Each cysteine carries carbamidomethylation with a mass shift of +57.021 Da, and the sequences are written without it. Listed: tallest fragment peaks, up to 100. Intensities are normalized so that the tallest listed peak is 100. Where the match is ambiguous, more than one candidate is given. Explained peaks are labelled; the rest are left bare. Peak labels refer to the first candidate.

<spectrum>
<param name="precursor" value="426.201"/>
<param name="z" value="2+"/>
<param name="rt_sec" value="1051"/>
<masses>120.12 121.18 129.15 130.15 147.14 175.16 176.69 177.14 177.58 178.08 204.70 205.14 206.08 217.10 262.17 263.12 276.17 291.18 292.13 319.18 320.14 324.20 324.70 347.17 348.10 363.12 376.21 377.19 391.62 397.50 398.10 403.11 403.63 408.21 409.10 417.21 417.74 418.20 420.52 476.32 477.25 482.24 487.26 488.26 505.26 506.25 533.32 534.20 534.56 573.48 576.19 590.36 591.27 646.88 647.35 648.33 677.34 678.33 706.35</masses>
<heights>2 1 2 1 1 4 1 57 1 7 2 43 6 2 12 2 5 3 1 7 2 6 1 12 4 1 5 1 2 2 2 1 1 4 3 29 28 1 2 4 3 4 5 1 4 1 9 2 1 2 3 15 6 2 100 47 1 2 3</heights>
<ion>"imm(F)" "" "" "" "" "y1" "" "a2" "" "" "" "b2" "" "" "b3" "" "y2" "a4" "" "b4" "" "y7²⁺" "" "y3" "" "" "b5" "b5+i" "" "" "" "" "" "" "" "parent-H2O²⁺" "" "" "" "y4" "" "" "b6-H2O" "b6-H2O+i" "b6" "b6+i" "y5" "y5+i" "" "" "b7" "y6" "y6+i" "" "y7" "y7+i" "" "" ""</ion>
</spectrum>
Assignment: GFGGGEATR (confidence 99%)
Modified residues: none; Formula: C35H54N12O13; Calculated monoisotopic mass: 850.3933 Da; Share of listed intensity explained: 79%; Observed mass: 850.387 Da

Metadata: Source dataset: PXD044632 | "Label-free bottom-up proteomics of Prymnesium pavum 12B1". The sample under study is from Prymnesium parvum. Experimental condition: strain: 12B1; material: lyophilized cell pellet; extract: tryptic peptides (urea/SDS lysate). Proteins were cut into peptides with trypsin. For these measurements the instrument was Orbitrap Fusion and fragmentation was done by CID. Fragments were measured at unit resolution, so match them within 0.5 m/z.